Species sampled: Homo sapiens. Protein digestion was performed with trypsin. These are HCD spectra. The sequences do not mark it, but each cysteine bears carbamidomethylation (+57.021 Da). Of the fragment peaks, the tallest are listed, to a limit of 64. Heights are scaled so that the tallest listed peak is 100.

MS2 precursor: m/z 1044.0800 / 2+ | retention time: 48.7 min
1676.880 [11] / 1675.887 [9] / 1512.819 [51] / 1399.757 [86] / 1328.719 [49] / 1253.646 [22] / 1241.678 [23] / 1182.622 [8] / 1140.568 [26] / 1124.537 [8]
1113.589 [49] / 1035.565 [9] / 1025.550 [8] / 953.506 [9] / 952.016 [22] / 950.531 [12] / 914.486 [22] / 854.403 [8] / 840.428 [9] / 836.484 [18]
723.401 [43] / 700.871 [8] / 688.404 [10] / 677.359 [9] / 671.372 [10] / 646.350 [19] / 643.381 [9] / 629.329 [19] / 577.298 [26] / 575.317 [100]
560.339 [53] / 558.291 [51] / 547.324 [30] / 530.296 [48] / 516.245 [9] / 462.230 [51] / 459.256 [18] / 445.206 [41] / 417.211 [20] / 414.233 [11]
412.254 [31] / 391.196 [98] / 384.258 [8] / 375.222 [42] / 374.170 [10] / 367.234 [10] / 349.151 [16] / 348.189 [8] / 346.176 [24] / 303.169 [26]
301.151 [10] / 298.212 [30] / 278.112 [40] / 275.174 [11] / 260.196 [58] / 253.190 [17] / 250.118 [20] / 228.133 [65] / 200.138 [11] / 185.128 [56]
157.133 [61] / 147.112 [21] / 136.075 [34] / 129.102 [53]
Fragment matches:
147.11  y(1)
260.20  y(2)
375.22  y(3)
560.34  y(5)
723.40  y(6)
836.48  y(7)
950.53  y(8)
1113.59  y(9)
1241.68  y(10)
1328.72  y(11)
1399.76  y(12)
1675.89  y(14)
952.02  y(16)^2
185.13  b(2)
298.21  b(3)
412.25  b(4)
575.32  b(5)
688.40  b(6)
914.49  b(16)^2
129.10  y(1)-H2O
558.29  b(5)-NH3
671.37  b(6)-NH3
157.13  a(2)
384.26  a(4)
547.32  a(5)
1035.57  parent-NH3^2
200.14  int. LN-CO
228.13  int. LN
250.12  int. NY-CO
278.11  int. NY
301.15  int. GKD
348.19  int. YIA
391.20  int. LNY
414.23  int. GKDI
462.23  int. NYIA
136.08  imm Y
1676.88  y(14) isotope
Interpretation: AILNYIASKYNLYGKDIK, secure
Precursor mass error: -0.4 ppm
Intensity explained: 73%
Observed mass: 2086.145 Da